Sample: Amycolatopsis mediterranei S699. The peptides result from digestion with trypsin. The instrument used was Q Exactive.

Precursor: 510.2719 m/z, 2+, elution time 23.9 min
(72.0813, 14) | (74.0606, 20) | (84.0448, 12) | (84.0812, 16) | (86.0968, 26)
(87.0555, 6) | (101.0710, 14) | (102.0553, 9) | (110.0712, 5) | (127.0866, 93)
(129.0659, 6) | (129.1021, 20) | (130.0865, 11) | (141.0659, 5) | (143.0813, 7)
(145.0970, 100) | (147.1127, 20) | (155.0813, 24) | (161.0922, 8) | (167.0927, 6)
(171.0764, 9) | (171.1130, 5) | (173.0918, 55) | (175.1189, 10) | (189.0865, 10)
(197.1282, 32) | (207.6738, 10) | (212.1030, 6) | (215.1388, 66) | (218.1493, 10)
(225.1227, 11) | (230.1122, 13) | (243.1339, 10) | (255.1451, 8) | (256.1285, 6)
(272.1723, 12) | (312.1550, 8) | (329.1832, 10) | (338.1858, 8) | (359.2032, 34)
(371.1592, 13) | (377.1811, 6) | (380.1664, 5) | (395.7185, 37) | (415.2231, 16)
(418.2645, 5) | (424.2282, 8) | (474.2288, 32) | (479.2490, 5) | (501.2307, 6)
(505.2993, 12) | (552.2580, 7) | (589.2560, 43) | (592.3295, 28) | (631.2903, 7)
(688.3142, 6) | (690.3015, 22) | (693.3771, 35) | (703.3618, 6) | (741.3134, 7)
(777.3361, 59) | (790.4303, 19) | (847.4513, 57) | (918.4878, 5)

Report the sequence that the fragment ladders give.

Precursor m/z 510.2719, charge 2+, neutral mass 1018.529 Da.

Reading the y ions from the C-terminus, with water plus a proton (19.018) as the start:
y1 147.1127: +128.0949 = K
y2 218.1493: +71.0366 = A
y4 418.2645: +200.1152 = tentatively L/I + S, or T + V, order unknown
y5 505.2993: +87.0348 = S
y6 592.3295: +87.0302 = S
y7 693.3771: +101.0476 = T
y8 790.4303: +97.0532 = P
y9 847.4513: +57.0210 = G
y10 918.4878: +71.0365 = A
How far from the last y ion to MH+? 101.05 = T

b series, N-terminal end first, starting from the mass of a proton (1.007):
b2 173.0918: +172.0845 = tentatively A + T, order unknown
b3 230.1122: +57.0204 = G

Partial sequence: TAGPTSS[gap 200.1152]AK.

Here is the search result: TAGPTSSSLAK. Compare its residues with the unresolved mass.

SL weighs 200.116, for the gap of 200.1152.
Calculated mass 1018.529 Da; observed 1018.529 Da.

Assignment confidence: very strong, 99%
Explained peaks: 74.0606 -> a(1) | 84.0812 -> immonium K-NH3 | 86.0968 -> immonium L/I | 101.0710 -> int(AG-CO) | 129.0659 -> int(AG) | 129.1021 -> y(1)-H2O | 130.0865 -> y(1)-NH3 | 145.0970 -> a(2) | 147.1127 -> y(1) | 155.0813 -> b(2)-H2O | 161.0922 -> int(TS-CO) | 171.0764 -> int(TS-H2O) | 173.0918 -> b(2) | 189.0865 -> int(TS) | 212.1030 -> b(3)-H2O | 218.1493 -> y(2) | 230.1122 -> b(3) | 256.1285 -> int(GPT) | 338.1858 -> y(7)-H2O++ | 395.7185 -> y(8)++ | 415.2231 -> y(9)-H2O++ | 418.2645 -> y(4) | 424.2282 -> y(9)++ | 505.2993 -> y(5) | 592.3295 -> y(6) | 693.3771 -> y(7) | 790.4303 -> y(8) | 847.4513 -> y(9) | 918.4878 -> y(10)